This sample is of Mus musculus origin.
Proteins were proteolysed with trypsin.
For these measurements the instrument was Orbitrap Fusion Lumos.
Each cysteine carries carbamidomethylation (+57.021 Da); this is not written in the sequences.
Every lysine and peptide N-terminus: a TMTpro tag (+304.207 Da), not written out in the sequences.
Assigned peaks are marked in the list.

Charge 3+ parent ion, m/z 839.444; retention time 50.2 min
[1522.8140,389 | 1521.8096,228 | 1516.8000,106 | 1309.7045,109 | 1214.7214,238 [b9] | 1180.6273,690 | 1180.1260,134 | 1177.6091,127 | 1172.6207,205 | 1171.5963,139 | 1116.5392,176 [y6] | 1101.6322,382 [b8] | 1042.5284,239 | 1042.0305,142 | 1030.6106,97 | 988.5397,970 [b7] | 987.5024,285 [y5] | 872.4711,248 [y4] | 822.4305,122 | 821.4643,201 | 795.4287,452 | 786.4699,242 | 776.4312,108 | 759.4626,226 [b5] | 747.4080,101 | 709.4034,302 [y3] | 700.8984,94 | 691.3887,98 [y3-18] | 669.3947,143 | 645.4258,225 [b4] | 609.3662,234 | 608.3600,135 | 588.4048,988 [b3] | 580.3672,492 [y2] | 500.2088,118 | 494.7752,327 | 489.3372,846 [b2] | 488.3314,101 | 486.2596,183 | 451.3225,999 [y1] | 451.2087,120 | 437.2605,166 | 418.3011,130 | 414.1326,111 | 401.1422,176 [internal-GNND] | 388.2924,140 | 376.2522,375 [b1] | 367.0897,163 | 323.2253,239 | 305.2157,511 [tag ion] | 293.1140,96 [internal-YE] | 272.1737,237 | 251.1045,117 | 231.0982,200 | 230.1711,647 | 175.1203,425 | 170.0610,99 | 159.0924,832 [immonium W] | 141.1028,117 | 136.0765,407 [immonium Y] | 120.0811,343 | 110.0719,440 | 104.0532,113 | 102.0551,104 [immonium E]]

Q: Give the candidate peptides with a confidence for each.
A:
1. AIVGNNDLLWEDYEEK | high, 99%